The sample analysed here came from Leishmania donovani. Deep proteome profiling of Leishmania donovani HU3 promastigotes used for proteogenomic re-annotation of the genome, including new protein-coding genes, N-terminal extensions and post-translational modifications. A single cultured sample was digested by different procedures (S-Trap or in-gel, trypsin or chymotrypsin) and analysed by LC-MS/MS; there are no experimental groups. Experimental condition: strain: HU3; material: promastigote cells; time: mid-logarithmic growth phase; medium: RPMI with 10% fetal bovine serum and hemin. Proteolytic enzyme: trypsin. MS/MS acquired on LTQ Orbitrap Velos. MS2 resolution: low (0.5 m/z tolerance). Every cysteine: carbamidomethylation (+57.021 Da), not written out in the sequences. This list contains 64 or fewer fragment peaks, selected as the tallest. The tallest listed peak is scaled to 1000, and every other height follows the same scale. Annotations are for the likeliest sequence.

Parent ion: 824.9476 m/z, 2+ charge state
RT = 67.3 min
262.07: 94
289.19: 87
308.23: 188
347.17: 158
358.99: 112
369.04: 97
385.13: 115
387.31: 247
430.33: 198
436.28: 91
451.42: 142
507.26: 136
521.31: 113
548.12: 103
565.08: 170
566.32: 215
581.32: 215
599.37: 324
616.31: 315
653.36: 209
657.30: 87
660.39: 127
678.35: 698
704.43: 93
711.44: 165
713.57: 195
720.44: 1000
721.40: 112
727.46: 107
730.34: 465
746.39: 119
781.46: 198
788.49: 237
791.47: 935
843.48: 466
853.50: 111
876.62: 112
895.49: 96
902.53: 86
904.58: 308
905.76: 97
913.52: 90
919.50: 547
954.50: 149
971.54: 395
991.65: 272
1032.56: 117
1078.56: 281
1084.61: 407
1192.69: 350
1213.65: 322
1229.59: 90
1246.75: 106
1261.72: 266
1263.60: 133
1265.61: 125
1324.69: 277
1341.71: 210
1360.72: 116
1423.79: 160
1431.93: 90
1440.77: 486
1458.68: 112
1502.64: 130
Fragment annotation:
mz,ion
289.19,y3 +AAK
616.31,y7
730.34,y8 +N
843.48,y9 +I
971.54,y10 +Q
1084.61,y11 +I
1213.65,y12 +E
1341.71,y13 +Q
1440.77,y14 +V
308.23,b3 +AHV
436.28,b4 +Q
678.35,b6 +EI
919.50,b8 +QI
1261.72,b12
1360.72,b13 +V
1502.64,b15 +AA
954.50,y10-NH3
1324.69,y13-NH3
1423.79,y14-NH3
660.39,b6-H2O
788.49,b7-H2O
902.53,b8-NH3
Putative peptide: AHVQEIQINGGNVAAK - firm
Error: +6.9 ppm
Matched intensity: 43%
Backbone bonds with an ion: 11 of 15
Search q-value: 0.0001
Measured neutral mass: 1647.881 Da
Residues the ladder does not order: A1-H2, G10-N12